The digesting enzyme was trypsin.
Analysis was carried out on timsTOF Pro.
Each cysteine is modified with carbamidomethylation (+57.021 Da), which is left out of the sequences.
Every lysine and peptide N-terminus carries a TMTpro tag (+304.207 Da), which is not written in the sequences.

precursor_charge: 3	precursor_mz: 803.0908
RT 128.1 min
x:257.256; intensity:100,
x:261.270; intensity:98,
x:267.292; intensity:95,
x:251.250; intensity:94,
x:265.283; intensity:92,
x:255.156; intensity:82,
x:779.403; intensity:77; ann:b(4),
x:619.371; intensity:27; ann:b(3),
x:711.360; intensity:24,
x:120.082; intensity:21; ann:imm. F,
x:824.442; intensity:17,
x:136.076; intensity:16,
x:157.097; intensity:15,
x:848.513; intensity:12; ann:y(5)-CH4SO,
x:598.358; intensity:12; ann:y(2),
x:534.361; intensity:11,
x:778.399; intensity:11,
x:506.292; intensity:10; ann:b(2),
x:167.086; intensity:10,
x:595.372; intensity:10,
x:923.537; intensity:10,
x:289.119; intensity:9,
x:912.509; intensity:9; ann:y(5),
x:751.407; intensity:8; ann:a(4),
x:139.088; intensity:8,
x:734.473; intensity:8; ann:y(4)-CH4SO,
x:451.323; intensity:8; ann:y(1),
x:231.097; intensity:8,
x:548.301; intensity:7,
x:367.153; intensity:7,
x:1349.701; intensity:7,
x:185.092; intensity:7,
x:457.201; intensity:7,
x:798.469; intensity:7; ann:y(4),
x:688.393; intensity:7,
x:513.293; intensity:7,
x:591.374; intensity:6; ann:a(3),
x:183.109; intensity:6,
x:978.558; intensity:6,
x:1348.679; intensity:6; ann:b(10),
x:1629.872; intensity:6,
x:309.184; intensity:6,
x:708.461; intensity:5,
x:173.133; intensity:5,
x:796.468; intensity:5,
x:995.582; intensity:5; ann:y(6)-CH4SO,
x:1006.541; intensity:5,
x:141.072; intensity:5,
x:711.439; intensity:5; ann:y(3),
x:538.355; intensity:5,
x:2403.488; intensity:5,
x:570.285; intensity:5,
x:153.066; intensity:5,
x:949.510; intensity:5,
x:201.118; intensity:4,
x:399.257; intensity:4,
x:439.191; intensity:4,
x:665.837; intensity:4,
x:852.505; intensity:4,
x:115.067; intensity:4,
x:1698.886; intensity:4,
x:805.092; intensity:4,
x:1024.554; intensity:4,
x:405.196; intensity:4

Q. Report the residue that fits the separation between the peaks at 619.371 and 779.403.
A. The separation is 160.032, consistent with cysteine (C) with carbamidomethylation at residue mass 160.031.

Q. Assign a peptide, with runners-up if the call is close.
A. NSLCPSGTNIFNSLM[+15.9949]K
Match confidence: almost certain, 99%
Close rivals: none close
Further peaks fit a co-eluting peptide: GADYLVTEVENGGSLGSK, 3+, precursor 802.10. Ions: y(2) 538.355, b(3) 548.301, y(3) 595.372, y(4) 708.461, b(4) 711.360, b(5) 824.442, y(6) 852.505